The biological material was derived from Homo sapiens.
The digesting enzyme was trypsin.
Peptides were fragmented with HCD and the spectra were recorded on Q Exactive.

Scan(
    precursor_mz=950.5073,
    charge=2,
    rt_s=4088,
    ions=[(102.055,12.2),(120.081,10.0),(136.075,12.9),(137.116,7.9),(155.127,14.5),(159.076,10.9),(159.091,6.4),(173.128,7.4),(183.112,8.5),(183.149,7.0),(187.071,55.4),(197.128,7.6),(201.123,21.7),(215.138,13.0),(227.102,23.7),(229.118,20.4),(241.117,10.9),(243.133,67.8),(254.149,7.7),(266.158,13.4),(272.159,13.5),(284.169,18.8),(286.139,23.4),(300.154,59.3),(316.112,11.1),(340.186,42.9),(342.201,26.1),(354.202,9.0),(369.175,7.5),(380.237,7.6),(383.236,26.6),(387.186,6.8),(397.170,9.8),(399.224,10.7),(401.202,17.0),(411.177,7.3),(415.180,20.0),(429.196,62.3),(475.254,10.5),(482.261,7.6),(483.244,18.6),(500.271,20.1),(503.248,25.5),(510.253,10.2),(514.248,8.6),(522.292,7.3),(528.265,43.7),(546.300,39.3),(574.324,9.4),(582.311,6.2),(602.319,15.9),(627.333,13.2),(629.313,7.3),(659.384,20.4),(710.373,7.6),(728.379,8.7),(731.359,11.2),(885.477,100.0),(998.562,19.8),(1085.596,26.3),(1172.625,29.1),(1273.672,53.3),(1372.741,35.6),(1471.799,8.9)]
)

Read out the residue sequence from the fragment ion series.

Precursor (2+) at m/z 950.5073: neutral mass 1899.000 Da.

y ladder as read from the C-terminus, with water plus a proton (19.018) as the base:
y1 155.127: +136.109 = K(+8.01)
y2 284.169: +129.042 = E
y3 383.236: +99.067 = V
y4 546.300: +163.064 = Y
y5 659.384: +113.084 = L/I
y7 885.477: +226.093 = possibly E + P (order not shown)
y8 998.562: +113.085 = L/I
y9 1085.596: +87.034 = S
y10 1172.625: +87.029 = S
y11 1273.672: +101.047 = T
y12 1372.741: +99.069 = V
y13 1471.799: +99.058 = V
Step from the last y ion to MH+: 428.21 = an unresolved gap

b-ion series, N-terminus onward, starting at 1.007 (a proton):
b ion 187.071: +186.064 = possibly W, or A + D, or E + G (order not shown)
b ion 300.154: +113.083 = L/I
b ion 429.196: +129.042 = E
b ion 528.265: +99.069 = V
b ion 627.333: +99.068 = V
b ion 728.379: +101.046 = T

Together the steps give (186.064 Da)LEVVTSSL(226.093 Da)LYVEK(+8.01), with each open stretch written as its mass. Any L could be I.

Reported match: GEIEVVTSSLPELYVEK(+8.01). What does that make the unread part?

- GE: calculated 186.064, observed 186.064
- PE: calculated 226.095, observed 226.093
Total: 1898.997 Da calculated, 1899.000 Da from the precursor.

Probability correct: 99%
What each peak is:
- y1, 155.13
- y2, 284.17
- y3, 383.24
- y4, 546.30
- y5, 659.38
- y7, 885.48
- y8, 998.56
- y9, 1085.60
- y10, 1172.63
- y11, 1273.67
- y12, 1372.74
- y13, 1471.80
- b2, 187.07
- b3, 300.15
- b4, 429.20
- b5, 528.27
- b6, 627.33
- b7, 728.38
- y1-H2O, 137.12
- y2-H2O, 266.16
- b5-H2O, 510.25
- b7-H2O, 710.37
- a2, 159.08
- a3, 272.16
- a4, 401.20
- a5, 500.27
- int VT-CO, 173.13
- int VT-H2O, 183.11
- int VT, 201.12
- int EI-CO, 215.14
- int PE, 227.10
- int EV, 229.12
- int EI, 243.13
- int LPE, 340.19
- int IEV, 342.20
- int PELY, 503.25
- int PELYV, 602.32
- int PELYVE, 731.36
- immonium E, 102.06
- immonium Y, 136.08